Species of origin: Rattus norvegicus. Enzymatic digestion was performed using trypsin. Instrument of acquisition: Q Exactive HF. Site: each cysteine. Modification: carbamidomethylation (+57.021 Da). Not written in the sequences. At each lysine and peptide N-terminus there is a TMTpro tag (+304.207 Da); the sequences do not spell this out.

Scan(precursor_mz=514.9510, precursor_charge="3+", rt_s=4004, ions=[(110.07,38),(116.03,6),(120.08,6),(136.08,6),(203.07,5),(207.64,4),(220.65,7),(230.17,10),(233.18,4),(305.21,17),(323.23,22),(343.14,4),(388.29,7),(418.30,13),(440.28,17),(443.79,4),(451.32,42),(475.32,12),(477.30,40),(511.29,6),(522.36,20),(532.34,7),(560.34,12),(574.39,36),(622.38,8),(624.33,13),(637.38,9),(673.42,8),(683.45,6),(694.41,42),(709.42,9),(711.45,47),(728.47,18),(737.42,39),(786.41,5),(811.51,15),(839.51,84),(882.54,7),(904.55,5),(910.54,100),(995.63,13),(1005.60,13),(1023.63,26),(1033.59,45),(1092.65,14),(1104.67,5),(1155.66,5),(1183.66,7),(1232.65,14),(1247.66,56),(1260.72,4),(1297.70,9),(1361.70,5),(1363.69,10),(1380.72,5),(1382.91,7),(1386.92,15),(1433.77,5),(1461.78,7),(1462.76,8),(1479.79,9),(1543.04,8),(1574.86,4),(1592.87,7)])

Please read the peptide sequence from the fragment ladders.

With a charge of 3+, the precursor at m/z 514.9510 amounts to 1541.831 Da as a neutral molecule.

b series from the N-terminal end, starting value H+ (1.007):
b2 475.32: +474.31 = a gap consistent with A + V, or G + L/I, after taking off the terminal +304.21
b3 574.39: +99.07 = V
b4 711.45: +137.06 = H
b5 839.51: +128.06 = Q
b6 910.54: +71.03 = A
b7 1023.63: +113.09 = L/I
b8 1183.66: +160.03 = C(+57.02)
b9 1297.70: +114.04 = N
Spacing between the final b ion and MH+ minus water: 227.13 = a gap consistent with A + R, or L/I + N, or Q + V

Combined: {474.31}VHQALCN{227.13}. These steps give only the mass of each gap. Read L as L or I.

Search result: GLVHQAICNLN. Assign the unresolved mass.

[+304.2071]-GL weighs 474.313, for the gap of 474.31.
LN weighs 227.127, for the gap of 227.13.
The whole peptide comes to 1541.831 Da, against 1541.831 measured.

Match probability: 95%
Peaks accounted for: {"imm H": 110.07, "y1-NH3": 116.03, "intact tag": 305.21, "b2": 475.32, "b3": 574.39, "a4": 683.45, "b4": 711.45, "a5": 811.51, "b5": 839.51, "a6": 882.54, "b6": 910.54, "a7": 995.63, "b7": 1023.63, "a8": 1155.66, "b8": 1183.66, "b9": 1297.70}